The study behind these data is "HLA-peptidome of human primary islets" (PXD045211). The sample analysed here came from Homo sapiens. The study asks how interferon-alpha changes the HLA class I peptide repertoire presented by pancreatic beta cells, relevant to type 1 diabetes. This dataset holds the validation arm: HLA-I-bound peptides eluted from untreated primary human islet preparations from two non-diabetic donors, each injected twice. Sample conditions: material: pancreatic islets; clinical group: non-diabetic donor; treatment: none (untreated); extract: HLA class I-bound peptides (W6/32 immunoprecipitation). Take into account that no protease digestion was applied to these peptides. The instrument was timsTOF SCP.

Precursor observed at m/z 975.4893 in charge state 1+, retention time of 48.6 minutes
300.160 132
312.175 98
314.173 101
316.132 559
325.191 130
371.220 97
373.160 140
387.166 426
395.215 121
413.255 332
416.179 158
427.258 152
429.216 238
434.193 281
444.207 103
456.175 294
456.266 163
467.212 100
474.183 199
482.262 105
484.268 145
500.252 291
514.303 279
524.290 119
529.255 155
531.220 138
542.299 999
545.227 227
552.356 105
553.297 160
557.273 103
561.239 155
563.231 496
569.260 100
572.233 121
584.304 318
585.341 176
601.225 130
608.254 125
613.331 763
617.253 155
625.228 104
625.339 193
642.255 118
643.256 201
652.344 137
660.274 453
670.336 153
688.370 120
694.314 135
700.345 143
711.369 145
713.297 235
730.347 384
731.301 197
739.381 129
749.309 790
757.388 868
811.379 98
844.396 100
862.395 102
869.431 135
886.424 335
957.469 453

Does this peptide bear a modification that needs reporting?
No, nothing to report.

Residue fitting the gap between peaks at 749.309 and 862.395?
Observed difference: 113.086. Matching residue: leucine or isoleucine (L/I). Residue mass: 113.084.

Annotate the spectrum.
y5: 434.193
y6 +E: 563.231
y7 +W: 749.309
y8 +L: 862.395
b3 +LLW: 413.255
b4 +E: 542.299
b5 +A: 613.331
b7 +GS: 757.388
b8 +E: 886.424
y5-H2O: 416.179
y6-H2O: 545.227
y7-H2O: 731.301
y8-H2O: 844.396
b4-H2O: 524.290
b6-H2O: 652.344
b7-H2O: 739.381
a4: 514.303
a5: 585.341
parent-H2O: 957.469
int. WE: 316.132
int. WEA: 387.166
int. LWE: 429.216
int. LWEA: 500.252

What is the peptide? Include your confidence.
LLWEAGSEA, 99%

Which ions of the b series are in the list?
b3, b4, b5, b7 and b8.